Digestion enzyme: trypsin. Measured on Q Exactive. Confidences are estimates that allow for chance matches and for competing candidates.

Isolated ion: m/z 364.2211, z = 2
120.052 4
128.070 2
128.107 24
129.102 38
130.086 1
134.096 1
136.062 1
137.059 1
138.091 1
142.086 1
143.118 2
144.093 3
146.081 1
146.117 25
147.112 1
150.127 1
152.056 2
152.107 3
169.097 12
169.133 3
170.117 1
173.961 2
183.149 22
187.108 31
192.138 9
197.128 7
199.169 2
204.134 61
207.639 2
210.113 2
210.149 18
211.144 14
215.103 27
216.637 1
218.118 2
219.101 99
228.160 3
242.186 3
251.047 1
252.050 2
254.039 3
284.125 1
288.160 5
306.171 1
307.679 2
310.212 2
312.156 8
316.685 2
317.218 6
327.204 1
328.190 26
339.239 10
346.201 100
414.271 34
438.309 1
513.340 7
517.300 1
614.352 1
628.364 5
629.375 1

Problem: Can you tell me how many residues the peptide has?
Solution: It has 7 residues.

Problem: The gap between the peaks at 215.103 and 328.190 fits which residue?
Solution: A difference of 113.087 is observed; it matches leucine or isoleucine (L/I), residue mass 113.084.

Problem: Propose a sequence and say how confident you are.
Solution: VDIPVGK
Confidence in the match: probable, 95%

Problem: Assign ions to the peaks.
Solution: 129.102 (y1-H2O), 130.086 (y1-NH3), 147.112 (y1), 187.108 (a2), 204.134 (y2), 215.103 (b2), 306.171 (y6-NH3++), 310.212 (IPV internal), 328.190 (b3), 513.340 (y5), 628.364 (y6)

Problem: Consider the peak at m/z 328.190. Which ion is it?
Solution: m/z 328.190: b3, the first 3 residues (VDI), charge 1+.

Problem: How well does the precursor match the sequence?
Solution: +0.1 ppm, based on a calculated m/z of 364.2211.